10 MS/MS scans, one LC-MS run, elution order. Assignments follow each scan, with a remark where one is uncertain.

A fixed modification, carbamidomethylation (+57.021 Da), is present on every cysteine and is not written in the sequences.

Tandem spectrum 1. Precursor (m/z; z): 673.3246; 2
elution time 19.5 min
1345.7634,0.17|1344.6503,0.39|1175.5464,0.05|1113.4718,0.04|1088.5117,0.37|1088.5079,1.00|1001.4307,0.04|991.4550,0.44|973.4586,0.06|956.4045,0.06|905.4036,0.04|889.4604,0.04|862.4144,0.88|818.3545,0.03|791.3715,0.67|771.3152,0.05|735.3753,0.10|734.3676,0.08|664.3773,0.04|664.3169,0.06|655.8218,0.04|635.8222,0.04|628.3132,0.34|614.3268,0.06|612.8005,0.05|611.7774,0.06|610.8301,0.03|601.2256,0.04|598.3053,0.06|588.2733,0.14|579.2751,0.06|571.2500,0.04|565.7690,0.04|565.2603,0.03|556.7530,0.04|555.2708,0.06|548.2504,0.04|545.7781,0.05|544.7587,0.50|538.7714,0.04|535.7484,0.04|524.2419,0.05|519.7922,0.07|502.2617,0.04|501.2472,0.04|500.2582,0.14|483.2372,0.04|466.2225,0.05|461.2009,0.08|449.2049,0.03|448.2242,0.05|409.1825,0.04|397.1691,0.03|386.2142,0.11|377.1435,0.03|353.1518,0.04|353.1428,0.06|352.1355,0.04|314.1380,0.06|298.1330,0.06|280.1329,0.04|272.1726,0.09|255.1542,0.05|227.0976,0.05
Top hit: GLSPEAYQNNPR (high)
Order not shown by the fragments: G1-L2, P11-R12
Matched peaks:
272.1726,y2 +PR
386.2142,y3 +N
500.2582,y4 +N
628.3132,y5 +Q
791.3715,y6 +Y
862.4144,y7 +A
991.4550,y8 +E
1088.5117,y9 +P
544.7587,y9(2+)
1175.5464,y10 +S
588.2733,y10(2+)
555.2708,b6
483.2372,y4-NH3
973.4586,y8-H2O
535.7484,y9-H2O(2+)
579.2751,y10-H2O(2+)
466.2225,b5-H2O
664.3169,precursor-H2O(2+)
461.2009,internal-PEAY

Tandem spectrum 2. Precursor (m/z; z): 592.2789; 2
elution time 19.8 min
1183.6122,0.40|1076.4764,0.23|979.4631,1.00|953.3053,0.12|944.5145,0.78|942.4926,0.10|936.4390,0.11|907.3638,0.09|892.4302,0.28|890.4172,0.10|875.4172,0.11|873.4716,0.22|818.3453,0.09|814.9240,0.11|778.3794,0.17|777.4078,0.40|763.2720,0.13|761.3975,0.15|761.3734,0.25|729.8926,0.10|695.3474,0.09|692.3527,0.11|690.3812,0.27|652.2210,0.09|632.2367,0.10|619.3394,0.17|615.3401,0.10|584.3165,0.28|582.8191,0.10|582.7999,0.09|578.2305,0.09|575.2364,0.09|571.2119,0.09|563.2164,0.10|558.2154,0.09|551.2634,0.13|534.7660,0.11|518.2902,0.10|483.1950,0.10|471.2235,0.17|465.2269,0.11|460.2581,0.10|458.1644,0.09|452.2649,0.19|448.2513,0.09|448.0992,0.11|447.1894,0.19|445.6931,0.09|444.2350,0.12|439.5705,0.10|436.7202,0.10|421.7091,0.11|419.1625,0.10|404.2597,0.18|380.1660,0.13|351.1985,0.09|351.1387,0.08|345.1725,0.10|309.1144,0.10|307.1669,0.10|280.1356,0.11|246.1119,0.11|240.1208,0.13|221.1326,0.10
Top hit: GFSDSANTSLGK (fairly high)
Order not shown by the fragments: G1-F2, N7-K12
Matched peaks:
619.3394,y6
690.3812,y7 +A
777.4078,y8 +S
892.4302,y9 +D
979.4631,y10 +S
875.4172,y9-NH3

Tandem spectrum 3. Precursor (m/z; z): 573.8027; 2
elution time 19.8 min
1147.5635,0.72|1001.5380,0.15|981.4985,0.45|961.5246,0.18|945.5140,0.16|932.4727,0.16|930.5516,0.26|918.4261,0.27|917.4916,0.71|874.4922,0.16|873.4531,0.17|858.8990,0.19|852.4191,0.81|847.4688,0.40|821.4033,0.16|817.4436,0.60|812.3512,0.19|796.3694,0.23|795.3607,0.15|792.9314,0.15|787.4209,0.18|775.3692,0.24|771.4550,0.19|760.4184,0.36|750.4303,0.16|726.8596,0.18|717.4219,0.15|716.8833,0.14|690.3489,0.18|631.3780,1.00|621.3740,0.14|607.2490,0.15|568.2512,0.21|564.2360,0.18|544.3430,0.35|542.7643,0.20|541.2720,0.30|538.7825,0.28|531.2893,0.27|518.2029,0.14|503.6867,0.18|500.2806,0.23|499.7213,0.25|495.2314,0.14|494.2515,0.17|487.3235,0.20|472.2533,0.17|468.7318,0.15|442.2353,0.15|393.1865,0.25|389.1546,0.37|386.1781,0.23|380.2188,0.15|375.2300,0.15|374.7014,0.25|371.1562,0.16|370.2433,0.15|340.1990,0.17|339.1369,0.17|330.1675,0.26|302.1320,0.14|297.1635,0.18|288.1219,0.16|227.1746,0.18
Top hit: EVTGESGAGLVK (fairly high)
Order not shown by the fragments: E1-T3, A8-K12
Matched peaks:
487.3235,y5
544.3430,y6 +G
631.3780,y7 +S
760.4184,y8 +E
817.4436,y9 +G
330.1675,b3 +EVT
500.2806,y11-H2O(2+)

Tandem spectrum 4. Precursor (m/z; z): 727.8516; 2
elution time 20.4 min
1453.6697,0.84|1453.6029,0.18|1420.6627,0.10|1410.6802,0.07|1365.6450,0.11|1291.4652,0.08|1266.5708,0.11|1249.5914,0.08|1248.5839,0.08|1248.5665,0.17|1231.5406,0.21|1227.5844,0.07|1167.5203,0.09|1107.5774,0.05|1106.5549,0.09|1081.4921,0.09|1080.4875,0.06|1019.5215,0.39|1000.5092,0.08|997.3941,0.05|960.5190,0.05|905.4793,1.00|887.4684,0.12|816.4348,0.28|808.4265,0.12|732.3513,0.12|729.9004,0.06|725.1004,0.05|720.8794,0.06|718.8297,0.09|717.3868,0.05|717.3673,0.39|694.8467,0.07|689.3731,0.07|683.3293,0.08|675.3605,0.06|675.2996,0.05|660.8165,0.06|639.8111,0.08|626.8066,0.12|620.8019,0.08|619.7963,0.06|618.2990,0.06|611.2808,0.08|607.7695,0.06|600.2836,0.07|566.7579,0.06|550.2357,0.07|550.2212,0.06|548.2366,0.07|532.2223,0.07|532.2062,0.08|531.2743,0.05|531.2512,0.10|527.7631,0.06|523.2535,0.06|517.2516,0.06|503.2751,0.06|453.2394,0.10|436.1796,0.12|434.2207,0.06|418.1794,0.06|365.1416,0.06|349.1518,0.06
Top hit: ANYSNPPAHGASVVA (high)
Order not shown by the fragments: A1-Y3, P7-H9, G10-A11
Matched peaks:
503.2751,y6
808.4265,y9 +PAH
905.4793,y10 +P
453.2394,y10(2+)
1019.5215,y11 +N
1106.5549,y12 +S
349.1518,b3 +ANY
436.1796,b4 +S
550.2212,b5 +N
1080.4875,b11
1167.5203,b12 +S
1266.5708,b13 +V
1365.6450,b14 +V
683.3293,b14(2+)
887.4684,y10-H2O
626.8066,y13-NH3(2+)
532.2223,b5-H2O
1248.5839,b13-H2O
365.1416,internal-NYS
1249.5914,b13-H2O iso1

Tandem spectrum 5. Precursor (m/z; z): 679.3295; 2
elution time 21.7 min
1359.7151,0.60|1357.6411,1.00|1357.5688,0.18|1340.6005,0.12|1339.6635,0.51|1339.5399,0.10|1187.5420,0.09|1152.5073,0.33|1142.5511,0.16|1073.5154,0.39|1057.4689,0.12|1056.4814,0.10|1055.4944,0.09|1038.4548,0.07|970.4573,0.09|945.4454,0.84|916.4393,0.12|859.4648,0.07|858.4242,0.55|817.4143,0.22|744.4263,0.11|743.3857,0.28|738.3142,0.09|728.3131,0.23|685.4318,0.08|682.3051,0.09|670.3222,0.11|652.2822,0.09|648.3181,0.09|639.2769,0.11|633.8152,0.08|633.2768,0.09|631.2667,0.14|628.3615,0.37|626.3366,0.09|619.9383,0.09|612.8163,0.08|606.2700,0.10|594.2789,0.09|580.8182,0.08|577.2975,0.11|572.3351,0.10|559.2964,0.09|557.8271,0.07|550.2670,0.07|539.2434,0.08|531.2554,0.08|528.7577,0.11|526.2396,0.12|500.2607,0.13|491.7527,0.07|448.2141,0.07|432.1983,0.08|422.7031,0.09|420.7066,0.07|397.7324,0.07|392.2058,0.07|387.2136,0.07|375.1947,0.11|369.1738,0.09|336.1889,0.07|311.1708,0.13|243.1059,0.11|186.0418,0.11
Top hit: GLNQSDDPAEIAK (high)
Order not shown by the fragments: G1-L2, P8-K13
Matched peaks:
628.3615,y6
743.3857,y7 +D
858.4242,y8 +D
945.4454,y9 +S
1073.5154,y10 +Q
1187.5420,y11 +N
594.2789,y11(2+)
420.7066,y8-H2O(2+)
1055.4944,y10-H2O
1056.4814,y10-NH3
670.3222,precursor-H2O(2+)
1357.6411,precursor

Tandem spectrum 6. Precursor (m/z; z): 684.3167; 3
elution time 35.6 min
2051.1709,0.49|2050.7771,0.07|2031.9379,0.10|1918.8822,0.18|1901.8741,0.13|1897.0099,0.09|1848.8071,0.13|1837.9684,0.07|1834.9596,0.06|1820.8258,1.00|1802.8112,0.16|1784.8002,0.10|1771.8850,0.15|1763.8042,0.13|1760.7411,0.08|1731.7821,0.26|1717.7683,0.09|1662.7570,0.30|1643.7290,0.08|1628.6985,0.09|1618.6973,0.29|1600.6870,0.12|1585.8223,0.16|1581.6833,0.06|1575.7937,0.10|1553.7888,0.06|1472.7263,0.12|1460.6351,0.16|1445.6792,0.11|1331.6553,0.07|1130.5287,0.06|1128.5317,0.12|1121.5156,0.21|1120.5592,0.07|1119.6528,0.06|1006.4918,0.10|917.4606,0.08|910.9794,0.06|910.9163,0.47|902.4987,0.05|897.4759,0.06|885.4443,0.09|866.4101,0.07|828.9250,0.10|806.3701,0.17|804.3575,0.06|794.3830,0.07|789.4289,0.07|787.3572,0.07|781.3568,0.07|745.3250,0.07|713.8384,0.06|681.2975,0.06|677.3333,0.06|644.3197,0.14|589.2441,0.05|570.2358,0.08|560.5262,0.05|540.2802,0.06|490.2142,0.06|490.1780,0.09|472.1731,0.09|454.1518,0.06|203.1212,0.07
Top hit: MVGTTDDPIDSLEHHAEIA (high)
Order not shown by the fragments: M1-V2, P8-I9, S11-L12, H15-E17, I18-A19
Matched peaks:
540.2802,y5
677.3333,y6 +H
806.3701,y7 +E
1006.4918,y9 +SL
1121.5156,y10 +D
1331.6553,y12 +PI
781.3568,y14(2+) +DD
1662.7570,y15 +T
1763.8042,y16 +T
1820.8258,y17 +G
910.9163,y17(2+)
1848.8071,b17
1802.8112,y17-H2O
1901.8741,y18-H2O
203.1212,a2

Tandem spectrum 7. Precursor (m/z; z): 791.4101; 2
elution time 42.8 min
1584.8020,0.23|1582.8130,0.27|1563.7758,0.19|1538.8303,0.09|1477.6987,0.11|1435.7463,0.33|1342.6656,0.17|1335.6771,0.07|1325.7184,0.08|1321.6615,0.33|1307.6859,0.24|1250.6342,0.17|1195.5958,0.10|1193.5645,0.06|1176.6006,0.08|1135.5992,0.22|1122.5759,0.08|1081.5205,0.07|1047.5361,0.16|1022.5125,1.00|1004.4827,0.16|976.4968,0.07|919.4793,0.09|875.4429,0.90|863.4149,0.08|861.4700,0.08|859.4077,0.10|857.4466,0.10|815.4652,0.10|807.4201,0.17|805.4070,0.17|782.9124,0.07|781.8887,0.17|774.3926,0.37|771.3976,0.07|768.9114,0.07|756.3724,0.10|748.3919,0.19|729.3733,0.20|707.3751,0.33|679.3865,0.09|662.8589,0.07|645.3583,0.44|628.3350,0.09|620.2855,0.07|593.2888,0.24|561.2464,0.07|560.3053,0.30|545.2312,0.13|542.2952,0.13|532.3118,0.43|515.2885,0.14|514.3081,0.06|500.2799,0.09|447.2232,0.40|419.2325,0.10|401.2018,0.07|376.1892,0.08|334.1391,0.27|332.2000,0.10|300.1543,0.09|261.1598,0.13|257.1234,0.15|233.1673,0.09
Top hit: LFADLFTEKELQQ (high)
Order not shown by the fragments: L1-F2, K9-L11
Matched peaks:
645.3583,y5
774.3926,y6 +E
875.4429,y7 +T
1022.5125,y8 +F
1135.5992,y9 +L
1250.6342,y10 +D
1321.6615,y11 +A
261.1598,b2 +LF
332.2000,b3 +A
447.2232,b4 +D
560.3053,b5 +L
707.3751,b6 +F
1307.6859,b11
1435.7463,b12 +Q
257.1234,y2-H2O
628.3350,y5-NH3
542.2952,b5-H2O
1176.6006,b10-H2O
233.1673,a2
532.3118,a5
300.1543,internal-ADL
334.1391,internal-FAD
376.1892,internal-DLF

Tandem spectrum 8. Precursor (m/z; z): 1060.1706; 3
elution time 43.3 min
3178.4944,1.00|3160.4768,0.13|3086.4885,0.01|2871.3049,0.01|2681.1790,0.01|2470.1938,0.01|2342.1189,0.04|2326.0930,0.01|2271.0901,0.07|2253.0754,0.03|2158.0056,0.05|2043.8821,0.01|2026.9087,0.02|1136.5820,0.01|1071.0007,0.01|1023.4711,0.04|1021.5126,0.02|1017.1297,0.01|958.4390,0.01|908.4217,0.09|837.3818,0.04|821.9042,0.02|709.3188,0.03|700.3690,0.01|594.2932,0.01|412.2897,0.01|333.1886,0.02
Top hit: GKLLSPSTADEIWNECNELLAQDNFSAR (fairly high)
Order not shown by the fragments: G1-L4, S5-N17, E18-L19, N24-F25, S26-R28
Matched peaks:
333.1886,y3 +SAR
594.2932,y5 +NF
709.3188,y6 +D
837.3818,y7 +Q
908.4217,y8 +A
1021.5126,y9 +L
412.2897,b4
958.4390,b17(2+)
2158.0056,b19 +EL
2271.0901,b20 +L
2342.1189,b21 +A
2470.1938,b22 +Q
2026.9087,b18-H2O
1071.0007,b19-NH3(2+)
2253.0754,b20-H2O
3178.4944,precursor

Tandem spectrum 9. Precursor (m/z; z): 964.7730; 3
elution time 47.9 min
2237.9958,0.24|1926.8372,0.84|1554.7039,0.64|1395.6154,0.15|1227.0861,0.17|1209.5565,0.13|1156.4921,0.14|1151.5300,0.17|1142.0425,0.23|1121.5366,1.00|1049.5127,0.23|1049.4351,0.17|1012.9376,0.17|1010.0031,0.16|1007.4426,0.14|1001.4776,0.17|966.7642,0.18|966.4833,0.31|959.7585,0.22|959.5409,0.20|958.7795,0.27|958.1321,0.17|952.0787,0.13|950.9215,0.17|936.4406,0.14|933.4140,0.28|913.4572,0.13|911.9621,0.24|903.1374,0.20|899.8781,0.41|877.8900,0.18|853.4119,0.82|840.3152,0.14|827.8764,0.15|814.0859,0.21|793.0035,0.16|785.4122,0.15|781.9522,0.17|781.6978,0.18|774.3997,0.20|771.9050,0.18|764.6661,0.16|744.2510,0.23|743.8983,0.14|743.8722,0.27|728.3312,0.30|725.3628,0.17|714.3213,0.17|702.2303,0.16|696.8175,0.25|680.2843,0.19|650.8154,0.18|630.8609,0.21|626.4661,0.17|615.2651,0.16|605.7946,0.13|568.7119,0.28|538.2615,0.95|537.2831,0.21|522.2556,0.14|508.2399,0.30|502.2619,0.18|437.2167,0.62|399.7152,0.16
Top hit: RYEDESLNLGDYVEDQIESVTFDR (fairly high)
Order not shown by the fragments: R1-N8, L9-Y12, E18-V20, F22-R24
Matched peaks:
437.2167,y3 +FDR
538.2615,y4 +T
853.4119,y7 +ESV
966.4833,y8 +I
1209.5565,y10 +DQ
1007.4426,b8
728.3312,b12(2+)
1554.7039,b13 +V
899.8781,b15(2+) +ED
1926.8372,b16 +Q
877.8900,y15-H2O(2+)
2237.9958,b19-H2O
958.7795,precursor-H2O(3+)

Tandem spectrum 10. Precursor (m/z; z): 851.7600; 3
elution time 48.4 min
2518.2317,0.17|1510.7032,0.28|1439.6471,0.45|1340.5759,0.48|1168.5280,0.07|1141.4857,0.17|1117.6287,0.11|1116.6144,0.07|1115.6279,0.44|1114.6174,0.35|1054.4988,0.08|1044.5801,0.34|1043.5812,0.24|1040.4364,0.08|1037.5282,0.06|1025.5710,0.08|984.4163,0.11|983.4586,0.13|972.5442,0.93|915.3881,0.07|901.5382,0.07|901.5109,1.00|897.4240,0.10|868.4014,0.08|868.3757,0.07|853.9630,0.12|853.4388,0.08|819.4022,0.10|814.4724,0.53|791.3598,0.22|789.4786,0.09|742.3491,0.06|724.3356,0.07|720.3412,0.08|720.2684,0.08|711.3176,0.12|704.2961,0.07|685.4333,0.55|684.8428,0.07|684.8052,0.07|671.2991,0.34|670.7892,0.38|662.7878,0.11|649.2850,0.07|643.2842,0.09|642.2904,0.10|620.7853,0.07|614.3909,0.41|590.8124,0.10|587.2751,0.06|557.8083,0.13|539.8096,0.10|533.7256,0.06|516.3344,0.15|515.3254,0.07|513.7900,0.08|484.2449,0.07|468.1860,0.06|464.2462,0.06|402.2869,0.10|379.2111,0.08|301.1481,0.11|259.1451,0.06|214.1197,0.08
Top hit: [Carbamyl]-GVTPVHFDSANDGVAAASEAVNLLR (low)
Matched peaks:
515.3254,y4
614.3909,y5 +V
685.4333,y6 +A
814.4724,y7 +E
901.5109,y8 +S
972.5442,y9 +A
1043.5812,y10 +A
1114.6174,y11 +A
557.8083,y11(2+)
301.1481,b3 +[Carbamyl]-GVT
983.4586,b9
1054.4988,b10 +A
1168.5280,b11 +N
642.2904,b12(2+) +D
1340.5759,b13 +G
670.7892,b13(2+)
1439.6471,b14 +V
720.3412,b14(2+)
1510.7032,b15 +A
791.3598,b16(2+) +A
1025.5710,y10-H2O
513.7900,y10-NH3(2+)
711.3176,b14-H2O(2+)
214.1197,internal-VN
1115.6279,y11 iso1

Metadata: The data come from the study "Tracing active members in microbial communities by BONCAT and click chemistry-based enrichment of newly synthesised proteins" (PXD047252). Species in the dataset: Saccharomyces cerevisiae and Escherichia coli str. K-12 substr. W3110. The protease here was trypsin. Which instrument? Bruker Daltonics timsTOF series.